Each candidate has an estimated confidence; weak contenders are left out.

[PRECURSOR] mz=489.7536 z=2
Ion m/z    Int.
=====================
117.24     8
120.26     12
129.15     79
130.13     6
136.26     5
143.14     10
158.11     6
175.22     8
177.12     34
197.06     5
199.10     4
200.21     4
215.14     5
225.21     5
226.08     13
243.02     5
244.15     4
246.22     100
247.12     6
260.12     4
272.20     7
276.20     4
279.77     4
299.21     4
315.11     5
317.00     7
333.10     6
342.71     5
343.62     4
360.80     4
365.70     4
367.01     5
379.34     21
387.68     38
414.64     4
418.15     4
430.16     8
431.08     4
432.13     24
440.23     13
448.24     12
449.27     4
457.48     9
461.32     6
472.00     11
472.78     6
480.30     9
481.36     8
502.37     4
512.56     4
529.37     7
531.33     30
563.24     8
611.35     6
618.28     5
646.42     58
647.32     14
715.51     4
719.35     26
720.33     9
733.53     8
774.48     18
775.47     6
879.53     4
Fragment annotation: y2 246.22; y6 646.42; y7++ 387.68; a2 177.12; y5 531.33; y4 432.13; y7 774.48; y6 13C 647.32; imm. F 120.26; b4 448.24; y1 175.22; b7 733.53; b5-H2O 529.37; y1-NH3 158.11; y7 13C 775.47; y8++ 461.32; b6 618.28; b4 13C 449.27
Candidates:
1) GFKDVADAR: confident, 99%
Elemental formula: C42H67N13O14 | Calculated mass: 977.4930 Da | Precursor error: -0.4 ppm | Bond coverage: 8 of 8

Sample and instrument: The analysed material came from Methylorubrum extorquens PA1. Conditions of this sample: strain: PA1; material: bacterial cells. Enzyme: trypsin. Fragmentation by HCD; spectra measured on Orbitrap Fusion. The fragment scans are low resolution (about ±0.5 m/z).